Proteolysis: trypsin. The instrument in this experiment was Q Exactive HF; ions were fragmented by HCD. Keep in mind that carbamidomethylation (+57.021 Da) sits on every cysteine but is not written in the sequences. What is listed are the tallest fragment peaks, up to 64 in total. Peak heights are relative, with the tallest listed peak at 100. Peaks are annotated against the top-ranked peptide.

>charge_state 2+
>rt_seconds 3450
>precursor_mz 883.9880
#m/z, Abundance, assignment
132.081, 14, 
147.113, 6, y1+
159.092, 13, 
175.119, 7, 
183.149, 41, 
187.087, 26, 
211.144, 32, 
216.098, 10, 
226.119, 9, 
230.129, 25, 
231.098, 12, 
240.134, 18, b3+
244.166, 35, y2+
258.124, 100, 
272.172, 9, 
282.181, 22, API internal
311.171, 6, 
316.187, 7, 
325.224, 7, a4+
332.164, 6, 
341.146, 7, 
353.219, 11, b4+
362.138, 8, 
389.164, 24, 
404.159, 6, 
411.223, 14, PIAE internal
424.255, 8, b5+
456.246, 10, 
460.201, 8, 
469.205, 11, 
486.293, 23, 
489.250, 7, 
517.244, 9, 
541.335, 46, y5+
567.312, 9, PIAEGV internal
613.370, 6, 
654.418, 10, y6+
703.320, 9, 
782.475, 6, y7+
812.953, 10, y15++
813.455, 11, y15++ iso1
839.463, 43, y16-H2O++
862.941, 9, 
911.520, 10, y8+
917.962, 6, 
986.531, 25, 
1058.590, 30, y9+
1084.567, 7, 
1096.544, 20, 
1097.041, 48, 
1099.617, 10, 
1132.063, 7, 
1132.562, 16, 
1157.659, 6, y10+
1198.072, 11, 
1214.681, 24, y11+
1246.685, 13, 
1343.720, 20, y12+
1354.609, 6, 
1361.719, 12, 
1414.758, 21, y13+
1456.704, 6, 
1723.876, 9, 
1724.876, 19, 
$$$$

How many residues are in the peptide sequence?
17 residues.

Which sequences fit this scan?
AAPIAEGVFEQLPSLPK, 99%

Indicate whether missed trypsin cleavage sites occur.
Missed sites: 0.

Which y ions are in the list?
y1, y2, y5, y6, y7, y8, y9, y10, y11, y12, y13 and y15.

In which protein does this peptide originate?
mannose-1-phosphate guanylyltransferase (rfbM, P74172), residues 77 to 93.

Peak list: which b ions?
b3, b4 and b5.